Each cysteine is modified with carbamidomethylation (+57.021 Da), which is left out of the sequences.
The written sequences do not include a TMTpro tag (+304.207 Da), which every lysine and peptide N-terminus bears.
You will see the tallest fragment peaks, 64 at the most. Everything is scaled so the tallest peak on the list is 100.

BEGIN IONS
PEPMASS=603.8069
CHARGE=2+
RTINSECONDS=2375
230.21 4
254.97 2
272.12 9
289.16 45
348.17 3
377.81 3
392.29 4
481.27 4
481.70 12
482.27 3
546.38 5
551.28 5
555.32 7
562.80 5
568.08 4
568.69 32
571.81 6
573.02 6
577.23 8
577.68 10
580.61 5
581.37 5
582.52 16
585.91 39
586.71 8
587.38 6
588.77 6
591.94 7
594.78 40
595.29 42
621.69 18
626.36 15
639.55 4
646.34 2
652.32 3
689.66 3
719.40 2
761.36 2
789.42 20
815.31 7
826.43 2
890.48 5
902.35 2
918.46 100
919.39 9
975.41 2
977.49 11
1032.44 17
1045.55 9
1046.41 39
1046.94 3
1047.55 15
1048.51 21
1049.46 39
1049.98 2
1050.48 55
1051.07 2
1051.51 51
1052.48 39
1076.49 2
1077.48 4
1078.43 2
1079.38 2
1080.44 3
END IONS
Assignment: SYAYENR
Assignment confidence: 0.98
PTMs: only the fixed ones
Calculated mass: 1205.6001 Da
Explained intensity: 27%
Bond coverage: 4 of 6
Measured neutral mass: 1205.599 Da
Ions assigned:
289.16  y2
555.32  b2
595.29  p-17^2+
626.36  b3
652.32  y5
789.42  b4
890.48  a5
918.46  b5

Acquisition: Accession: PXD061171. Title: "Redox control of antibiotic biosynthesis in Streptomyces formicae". The sample comes from Streptomyces formicae. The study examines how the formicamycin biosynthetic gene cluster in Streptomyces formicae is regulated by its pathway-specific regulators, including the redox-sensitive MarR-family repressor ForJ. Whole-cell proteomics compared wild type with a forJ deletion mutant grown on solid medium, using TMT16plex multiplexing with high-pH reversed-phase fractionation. The sample: material: whole-cell biomass; medium: SFM agar; time: 5 days growth. Digested with trypsin. Instrument used: Orbitrap Eclipse. Fragmentation used: CID.